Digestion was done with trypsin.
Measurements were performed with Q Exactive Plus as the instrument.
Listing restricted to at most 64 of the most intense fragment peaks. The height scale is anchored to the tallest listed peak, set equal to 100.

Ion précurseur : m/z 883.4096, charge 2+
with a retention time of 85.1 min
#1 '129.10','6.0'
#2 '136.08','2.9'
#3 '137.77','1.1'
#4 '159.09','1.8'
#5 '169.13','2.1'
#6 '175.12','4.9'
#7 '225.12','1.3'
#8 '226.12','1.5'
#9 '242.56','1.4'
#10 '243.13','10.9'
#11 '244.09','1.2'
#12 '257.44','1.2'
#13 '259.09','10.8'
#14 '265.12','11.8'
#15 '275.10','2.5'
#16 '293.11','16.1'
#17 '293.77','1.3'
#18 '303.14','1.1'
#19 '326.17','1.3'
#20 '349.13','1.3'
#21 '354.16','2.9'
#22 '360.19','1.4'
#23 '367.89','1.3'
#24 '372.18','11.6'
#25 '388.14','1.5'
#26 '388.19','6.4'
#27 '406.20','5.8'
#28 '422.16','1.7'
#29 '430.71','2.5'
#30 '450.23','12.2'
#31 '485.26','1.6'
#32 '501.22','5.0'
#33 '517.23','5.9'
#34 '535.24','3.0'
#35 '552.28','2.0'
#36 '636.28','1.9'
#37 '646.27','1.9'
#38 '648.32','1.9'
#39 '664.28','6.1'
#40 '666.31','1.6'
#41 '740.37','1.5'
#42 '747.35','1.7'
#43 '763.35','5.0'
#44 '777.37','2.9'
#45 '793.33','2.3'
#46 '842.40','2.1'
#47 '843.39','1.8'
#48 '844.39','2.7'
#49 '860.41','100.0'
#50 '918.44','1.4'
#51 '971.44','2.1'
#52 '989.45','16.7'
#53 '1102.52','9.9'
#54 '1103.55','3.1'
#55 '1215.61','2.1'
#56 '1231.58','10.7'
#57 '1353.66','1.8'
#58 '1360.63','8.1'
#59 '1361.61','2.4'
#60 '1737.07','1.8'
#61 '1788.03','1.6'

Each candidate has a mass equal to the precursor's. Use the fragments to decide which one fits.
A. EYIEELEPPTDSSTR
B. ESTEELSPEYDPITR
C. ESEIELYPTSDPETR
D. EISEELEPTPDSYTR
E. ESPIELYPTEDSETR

Final answer: A, EYIEELEPPTDSSTR.

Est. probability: 99%
Identified fragments:
- imm. Y, 136.08
- y_1, 175.12
- int IE-18, 225.12
- int IE, 243.13
- int EE, 259.09
- a_2, 265.12
- b_2-18, 275.10
- b_2, 293.11
- int IEE-18, 354.16
- int IEE, 372.18
- b_3-18, 388.19
- b_3, 406.20
- y_8(2+), 430.71
- y_4, 450.23
- int IEEL, 485.26
- int EELE, 501.22
- b_4-18, 517.23
- b_4, 535.24
- b_5-18, 646.27
- b_5, 664.28
- y_6, 666.31
- y_7, 763.35
- b_6, 777.37
- y_8-18, 842.40
- y_8-17, 843.39
- y_8, 860.41
- y_9-18, 971.44
- y_9, 989.45
- y_10, 1102.52
- y_11, 1231.58
- y_12, 1360.63